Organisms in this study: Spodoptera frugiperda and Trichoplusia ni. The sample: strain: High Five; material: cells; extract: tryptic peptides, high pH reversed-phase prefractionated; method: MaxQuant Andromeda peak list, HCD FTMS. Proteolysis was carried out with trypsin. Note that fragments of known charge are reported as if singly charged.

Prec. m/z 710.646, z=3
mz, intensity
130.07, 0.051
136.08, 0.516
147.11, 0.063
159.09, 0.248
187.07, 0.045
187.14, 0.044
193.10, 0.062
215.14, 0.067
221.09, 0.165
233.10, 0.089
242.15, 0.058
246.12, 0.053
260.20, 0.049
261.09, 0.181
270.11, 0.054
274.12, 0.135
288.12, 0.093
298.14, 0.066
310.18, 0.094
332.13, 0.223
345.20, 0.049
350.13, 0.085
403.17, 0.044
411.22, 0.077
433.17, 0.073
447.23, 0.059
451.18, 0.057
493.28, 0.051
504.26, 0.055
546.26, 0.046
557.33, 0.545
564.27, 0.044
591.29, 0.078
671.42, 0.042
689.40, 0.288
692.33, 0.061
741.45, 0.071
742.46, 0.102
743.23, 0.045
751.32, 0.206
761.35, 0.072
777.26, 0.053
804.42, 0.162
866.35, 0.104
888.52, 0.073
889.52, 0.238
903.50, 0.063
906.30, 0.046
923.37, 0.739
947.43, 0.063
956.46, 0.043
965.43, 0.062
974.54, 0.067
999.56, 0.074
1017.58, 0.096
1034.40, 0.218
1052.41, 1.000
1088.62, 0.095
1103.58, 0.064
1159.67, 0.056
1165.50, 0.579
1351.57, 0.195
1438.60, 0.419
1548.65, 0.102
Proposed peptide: YGETLQSWIEGDC(cam)SGHYK (99%)
Formula: C93H132N24O32S
Monoisotopic mass: 2128.9160 Da
Intensity explained: 68%
Bond coverage: 16 of 17
Residues whose order the peaks leave open: Y1-G2
Fragment matches: 136.08 immonium Y; 147.11 y1; 159.09 immonium W; 187.07 int GE; 187.14 int TL-CO; 193.10 a2; 215.14 int TL; 221.09 b2; 242.15 int LQ; 246.12 int SW-CO; 270.11 int GET-H2O; 274.12 int SW; 288.12 int GET; 310.18 y2; 332.13 b3-H2O; 350.13 b3; 433.17 b4-H2O; 447.23 y3; 451.18 b4; 504.26 y4; 546.26 b5-H2O; 564.27 b5; 591.29 y5; 751.32 y6; 761.35 b7-H2O; 866.35 y7; 923.37 y8; 947.43 b8-H2O; 965.43 b8; 1034.40 y9-H2O; 1052.41 y9; 1165.50 y10; 1351.57 y11; 1438.60 y12; 1548.65 y13-H2O